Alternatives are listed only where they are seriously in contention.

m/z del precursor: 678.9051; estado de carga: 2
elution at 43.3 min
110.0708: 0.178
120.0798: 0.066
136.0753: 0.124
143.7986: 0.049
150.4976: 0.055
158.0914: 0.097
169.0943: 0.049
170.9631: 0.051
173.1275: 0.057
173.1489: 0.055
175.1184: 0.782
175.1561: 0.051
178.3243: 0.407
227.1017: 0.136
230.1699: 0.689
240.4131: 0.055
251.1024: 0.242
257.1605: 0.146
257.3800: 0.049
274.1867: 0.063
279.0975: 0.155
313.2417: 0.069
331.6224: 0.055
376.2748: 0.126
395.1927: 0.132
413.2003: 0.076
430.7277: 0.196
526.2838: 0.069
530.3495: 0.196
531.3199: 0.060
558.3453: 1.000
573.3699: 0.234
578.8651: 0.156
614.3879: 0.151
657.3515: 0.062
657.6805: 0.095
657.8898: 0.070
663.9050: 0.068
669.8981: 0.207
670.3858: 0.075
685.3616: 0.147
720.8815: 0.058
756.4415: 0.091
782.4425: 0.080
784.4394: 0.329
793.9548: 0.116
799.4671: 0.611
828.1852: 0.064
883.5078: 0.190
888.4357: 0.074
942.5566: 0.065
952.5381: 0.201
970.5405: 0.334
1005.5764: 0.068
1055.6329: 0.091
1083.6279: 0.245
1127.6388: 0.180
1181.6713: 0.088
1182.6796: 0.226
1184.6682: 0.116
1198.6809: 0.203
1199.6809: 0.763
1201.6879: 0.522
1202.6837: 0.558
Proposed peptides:
* [Acetyl]-SAK[TMT6plex]PEVSLVR	99%
PTMs: acetylation on the N-terminus and a TMT 6/10/11-plex tag on K3; Molecular formula: C57[13C]4H106N15[15N]O18; Precursor mass error: -1.4 ppm; Intensity explained: 54%; From protein: Mitochondrial 2-oxodicarboxylate carrier (SLC25A21, Q9BQT8); Neutral mass: 1355.796 Da
Fragment assignments: b3 at 558.3453, y1 at 175.1184, cleaved tag at 230.1699, y7 at 799.4671, b7 at 970.5405, b5 at 784.4394, b8 at 1083.6279, y5 at 573.3699, b9 at 1182.6796, p-H2O^2 at 669.8981, b7-H2O at 952.5381, a3 at 530.3495, b6 at 883.5078, y8^2 at 578.8651, y9^2 at 614.3879, y2-NH3 at 257.1605, internal PE at 227.1017, y1-NH3 at 158.0914, a8 at 1055.6329, a5 at 756.4415, y7-NH3 at 782.4425, internal PEVS at 413.2003, p-NH3^2 at 670.3858, internal PEVSL at 526.2838, y2 at 274.1867

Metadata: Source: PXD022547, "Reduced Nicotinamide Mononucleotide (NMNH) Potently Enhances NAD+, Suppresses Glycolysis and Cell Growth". The analysed material came from Homo sapiens. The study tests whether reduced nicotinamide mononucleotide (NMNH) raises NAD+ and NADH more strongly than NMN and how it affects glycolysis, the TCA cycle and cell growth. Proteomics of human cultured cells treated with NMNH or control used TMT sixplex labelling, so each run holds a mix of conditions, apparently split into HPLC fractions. Conditions of this sample: material: cultured cells. Digestion: trypsin. Measured on Orbitrap Fusion Lumos (HCD).